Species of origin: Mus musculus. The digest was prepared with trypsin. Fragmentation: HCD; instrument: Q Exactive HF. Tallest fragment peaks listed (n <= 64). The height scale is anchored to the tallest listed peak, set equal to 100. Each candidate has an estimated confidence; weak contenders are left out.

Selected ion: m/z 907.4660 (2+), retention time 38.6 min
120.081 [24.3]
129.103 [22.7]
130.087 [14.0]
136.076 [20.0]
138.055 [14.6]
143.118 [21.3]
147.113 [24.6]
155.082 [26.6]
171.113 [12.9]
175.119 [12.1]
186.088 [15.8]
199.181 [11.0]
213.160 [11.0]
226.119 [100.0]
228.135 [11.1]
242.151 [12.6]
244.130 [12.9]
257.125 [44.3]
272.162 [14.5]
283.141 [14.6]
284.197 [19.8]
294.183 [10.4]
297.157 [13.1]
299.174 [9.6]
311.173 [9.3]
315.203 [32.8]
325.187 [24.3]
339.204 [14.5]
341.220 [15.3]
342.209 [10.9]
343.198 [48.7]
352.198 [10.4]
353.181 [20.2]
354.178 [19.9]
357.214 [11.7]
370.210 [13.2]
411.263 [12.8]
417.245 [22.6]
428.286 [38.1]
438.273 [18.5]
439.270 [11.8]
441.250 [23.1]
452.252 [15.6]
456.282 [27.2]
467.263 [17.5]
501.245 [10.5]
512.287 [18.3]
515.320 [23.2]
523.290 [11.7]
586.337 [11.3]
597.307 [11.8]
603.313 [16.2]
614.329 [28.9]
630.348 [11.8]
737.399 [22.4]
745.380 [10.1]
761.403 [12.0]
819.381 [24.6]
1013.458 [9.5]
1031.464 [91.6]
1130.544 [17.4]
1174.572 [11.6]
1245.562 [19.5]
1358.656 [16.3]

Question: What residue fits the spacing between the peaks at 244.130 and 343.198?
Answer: Measured gap 99.068 versus residue mass 99.068: a match to valine (V).

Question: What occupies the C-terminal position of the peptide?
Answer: Lysine, written K.

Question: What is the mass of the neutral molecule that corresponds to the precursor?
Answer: 1812.917 Da, which is the difference m/z − 1.00728 multiplied by 2.

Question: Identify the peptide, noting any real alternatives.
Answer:
1) ATAVLLDVPDSEGEAQAK (confidence 99%)

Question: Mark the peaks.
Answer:
y1-H2O 129.103
y1-NH3 130.087
y1 147.113
b2-H2O 155.082
b3-H2O 226.119
b3 244.130
TAV internal 272.162
AVL internal 284.197
a4 315.203
b4-H2O 325.187
b4 343.198
y4 417.245
a5 428.286
b5-H2O 438.273
b5 456.282
y6 603.313
y8 819.381
y10-H2O 1013.458
y10 1031.464
y11 1130.544
y12 1245.562
y13 1358.656

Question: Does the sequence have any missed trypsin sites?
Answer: None were missed.

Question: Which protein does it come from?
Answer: 3-hydroxyacyl-CoA dehydrogenase type-2 (Hsd17b10, A2AFQ2), residues 35 to 52.

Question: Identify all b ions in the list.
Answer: b3, b4 and b5.